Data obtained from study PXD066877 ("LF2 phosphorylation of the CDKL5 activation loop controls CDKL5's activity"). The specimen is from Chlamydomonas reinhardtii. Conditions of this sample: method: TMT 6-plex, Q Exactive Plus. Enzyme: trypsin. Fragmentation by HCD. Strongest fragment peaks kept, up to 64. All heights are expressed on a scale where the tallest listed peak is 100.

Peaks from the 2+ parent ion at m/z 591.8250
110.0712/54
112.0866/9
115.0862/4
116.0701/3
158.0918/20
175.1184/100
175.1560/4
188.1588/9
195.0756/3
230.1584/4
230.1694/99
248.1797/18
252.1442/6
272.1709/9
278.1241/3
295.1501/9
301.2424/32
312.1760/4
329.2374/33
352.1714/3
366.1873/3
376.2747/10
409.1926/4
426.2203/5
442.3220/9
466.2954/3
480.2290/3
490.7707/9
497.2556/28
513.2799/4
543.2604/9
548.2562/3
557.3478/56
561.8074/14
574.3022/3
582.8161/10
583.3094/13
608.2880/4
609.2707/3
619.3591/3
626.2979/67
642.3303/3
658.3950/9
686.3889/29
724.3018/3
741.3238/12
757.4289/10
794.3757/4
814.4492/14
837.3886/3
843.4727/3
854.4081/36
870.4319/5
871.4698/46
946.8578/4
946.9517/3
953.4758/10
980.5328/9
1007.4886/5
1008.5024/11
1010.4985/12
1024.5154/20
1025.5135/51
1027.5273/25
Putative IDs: {"[TMT6plex]-VLDEAGGHR": "99%"}
PTMs: a TMT 6/10/11-plex tag on the N-terminus | Monoisotopic mass: 1181.6356 Da | Error: -0.1 ppm | Explained intensity: 72% | Bonds covered: 8 of 8 | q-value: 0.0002 | Residues whose order the peaks leave open: none
Labelled peaks:
110.0712/54 (immonium H)
112.0866/9 (immonium R-NH3)
115.0862/4 (?)
116.0701/3 (?)
158.0918/20 (y1-NH3)
175.1184/100 (y1)
175.1560/4 (?)
188.1588/9 (?)
195.0756/3 (?)
230.1584/4 (?)
230.1694/99 (whole tag)
248.1797/18 (?)
252.1442/6 (?)
272.1709/9 (?)
278.1241/3 (?)
295.1501/9 (y2-NH3)
301.2424/32 (a1)
312.1760/4 (y2)
329.2374/33 (b1)
352.1714/3 (y3-NH3)
366.1873/3 (?)
376.2747/10 (?)
409.1926/4 (y4-NH3)
426.2203/5 (y4)
442.3220/9 (b2)
466.2954/3 (?)
480.2290/3 (y5-NH3)
490.7707/9 (?)
497.2556/28 (y5)
513.2799/4 (?)
543.2604/9 (?)
548.2562/3 (?)
557.3478/56 (b3)
561.8074/14 (?)
574.3022/3 (?)
582.8161/10 (p-H2O 2+)
583.3094/13 (p-NH3 2+)
608.2880/4 (y6-H2O)
609.2707/3 (y6-NH3)
619.3591/3 (?)
626.2979/67 (y6)
642.3303/3 (?)
658.3950/9 (a4)
686.3889/29 (b4)
724.3018/3 (y7-NH3)
741.3238/12 (y7)
757.4289/10 (b5)
794.3757/4 (?)
814.4492/14 (b6)
837.3886/3 (y8-NH3)
843.4727/3 (a7)
854.4081/36 (y8)
870.4319/5 (?)
871.4698/46 (b7)
946.8578/4 (?)
946.9517/3 (?)
953.4758/10 (?)
980.5328/9 (?)
1007.4886/5 (?)
1008.5024/11 (?)
1010.4985/12 (?)
1024.5154/20 (?)
1025.5135/51 (?)
1027.5273/25 (?)